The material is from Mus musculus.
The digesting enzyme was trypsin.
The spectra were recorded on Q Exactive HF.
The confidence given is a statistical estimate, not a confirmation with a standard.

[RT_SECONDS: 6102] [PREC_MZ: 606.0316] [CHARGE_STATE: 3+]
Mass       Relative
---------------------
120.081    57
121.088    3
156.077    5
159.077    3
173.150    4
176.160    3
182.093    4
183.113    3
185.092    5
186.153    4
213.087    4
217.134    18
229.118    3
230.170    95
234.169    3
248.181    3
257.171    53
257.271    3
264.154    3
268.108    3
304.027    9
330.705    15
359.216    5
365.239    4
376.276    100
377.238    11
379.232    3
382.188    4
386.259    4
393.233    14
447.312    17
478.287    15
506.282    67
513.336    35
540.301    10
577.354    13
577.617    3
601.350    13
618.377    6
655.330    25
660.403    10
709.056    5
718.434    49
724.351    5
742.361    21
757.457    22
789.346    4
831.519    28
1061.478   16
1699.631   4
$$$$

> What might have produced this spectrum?
[TMT6plex]-FEVILIDPFHK[TMT6plex] (confidence 99%)

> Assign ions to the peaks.
120.081 → immonium F
185.092 → DP-CO internal
213.087 → DP internal
229.118 → EV internal
230.170 → cleaved tag
257.171 → y_2^2+
330.705 → y_3^2+
376.276 → y_1
377.238 → b_1
379.232 → y_4^2+
382.188 → PFH internal
478.287 → a_2
506.282 → b_2
513.336 → y_2
577.354 → a_3
660.403 → y_3
718.434 → b_4
757.457 → y_4
831.519 → b_5

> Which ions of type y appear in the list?
y1, y2, y3 and y4.

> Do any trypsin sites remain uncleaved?
No missed cleavages.